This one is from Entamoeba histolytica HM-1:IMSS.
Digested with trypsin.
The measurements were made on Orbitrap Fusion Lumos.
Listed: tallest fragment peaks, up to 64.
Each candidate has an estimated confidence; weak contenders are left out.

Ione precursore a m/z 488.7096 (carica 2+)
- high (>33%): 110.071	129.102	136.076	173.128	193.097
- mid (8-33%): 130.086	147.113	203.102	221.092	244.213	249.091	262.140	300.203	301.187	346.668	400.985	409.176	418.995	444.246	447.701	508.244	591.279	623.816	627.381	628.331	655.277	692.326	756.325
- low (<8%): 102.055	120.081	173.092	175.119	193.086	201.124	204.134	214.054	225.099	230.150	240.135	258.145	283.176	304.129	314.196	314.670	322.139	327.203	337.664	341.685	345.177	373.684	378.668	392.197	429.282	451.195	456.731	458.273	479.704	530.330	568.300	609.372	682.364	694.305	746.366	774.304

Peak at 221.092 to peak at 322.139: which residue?
Spacing 101.047 -> threonine (T), residue mass 101.048.

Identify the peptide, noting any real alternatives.
GYTM(ox)VM(ox)DK (firm)

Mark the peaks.
147.113 → y1+
262.140 → y2+
409.176 → y3+
508.244 → y4+
655.277 → y5+
756.325 → y6+
378.668 → y6++
221.092 → b2+
322.139 → b3+
129.102 → y1-H2O+
130.086 → y1-NH3+
345.177 → y3-CH4SO+
444.246 → y4-CH4SO+
591.279 → y5-CH4SO+
692.326 → y6-CH4SO+
346.668 → y6-CH4SO++
451.195 → y7-H2O++
304.129 → b3-H2O+
193.097 → a2+
479.704 → precursor-H2O++
136.076 → imm Y

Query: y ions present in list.
y1, y2, y3, y4, y5 and y6.

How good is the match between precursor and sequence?
The expected m/z is 488.7094, making the error +0.5 ppm.

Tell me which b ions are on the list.
b2 and b3.